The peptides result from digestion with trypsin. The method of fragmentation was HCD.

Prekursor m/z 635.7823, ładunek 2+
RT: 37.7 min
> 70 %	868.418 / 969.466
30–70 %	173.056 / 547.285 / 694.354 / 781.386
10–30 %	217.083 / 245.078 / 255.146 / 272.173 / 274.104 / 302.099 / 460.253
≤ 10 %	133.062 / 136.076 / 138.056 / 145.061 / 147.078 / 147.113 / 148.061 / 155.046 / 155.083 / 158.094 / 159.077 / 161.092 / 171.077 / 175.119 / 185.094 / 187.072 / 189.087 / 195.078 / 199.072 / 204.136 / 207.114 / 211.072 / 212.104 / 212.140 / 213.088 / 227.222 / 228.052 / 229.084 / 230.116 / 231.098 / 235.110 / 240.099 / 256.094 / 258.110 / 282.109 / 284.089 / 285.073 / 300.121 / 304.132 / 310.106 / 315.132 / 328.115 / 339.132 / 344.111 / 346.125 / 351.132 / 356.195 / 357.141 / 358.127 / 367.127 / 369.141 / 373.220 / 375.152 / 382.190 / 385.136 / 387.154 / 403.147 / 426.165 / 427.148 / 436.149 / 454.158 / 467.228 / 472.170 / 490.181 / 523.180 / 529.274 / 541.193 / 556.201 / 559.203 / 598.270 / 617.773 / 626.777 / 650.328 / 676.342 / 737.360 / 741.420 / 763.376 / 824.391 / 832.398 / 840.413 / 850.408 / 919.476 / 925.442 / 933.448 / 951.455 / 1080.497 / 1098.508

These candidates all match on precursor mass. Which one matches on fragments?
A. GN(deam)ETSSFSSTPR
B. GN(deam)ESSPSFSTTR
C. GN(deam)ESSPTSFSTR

A, sequence GN(deam)ETSSFSSTPR.

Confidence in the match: 0.95
Annotation:
- 145.061: a(2)
- 155.046: b(2)-H2O
- 158.094: y(1)-NH3
- 161.092: internal TS-CO
- 171.077: internal TS-H2O
- 173.056: b(2)
- 175.119: y(1)
- 189.087: internal TS
- 207.114: internal SF-CO
- 213.088: internal ET-H2O
- 217.083: internal N(deam)E-CO
- 231.098: internal ET
- 235.110: internal SF
- 245.078: internal N(deam)E
- 255.146: y(2)-NH3
- 272.173: y(2)
- 274.104: a(3)
- 284.089: b(3)-H2O
- 285.073: b(3)-NH3
- 302.099: b(3)
- 328.115: internal N(deam)ET-H2O
- 346.125: internal N(deam)ET
- 356.195: y(3)-NH3
- 373.220: y(3)
- 375.152: a(4)
- 382.190: y(7)-H2O 2+
- 385.136: b(4)-H2O
- 403.147: b(4)
- 460.253: y(4)
- 472.170: b(5)-H2O
- 490.181: b(5)
- 529.274: y(5)-H2O
- 547.285: y(5)
- 559.203: b(6)-H2O
- 598.270: y(11)-H2O 2+
- 626.777: prec-H2O 2+
- 676.342: y(6)-H2O
- 694.354: y(6)
- 763.376: y(7)-H2O
- 781.386: y(7)
- 850.408: y(8)-H2O
- 868.418: y(8)
- 951.455: y(9)-H2O
- 969.466: y(9)
- 1080.497: y(10)-H2O
- 1098.508: y(10)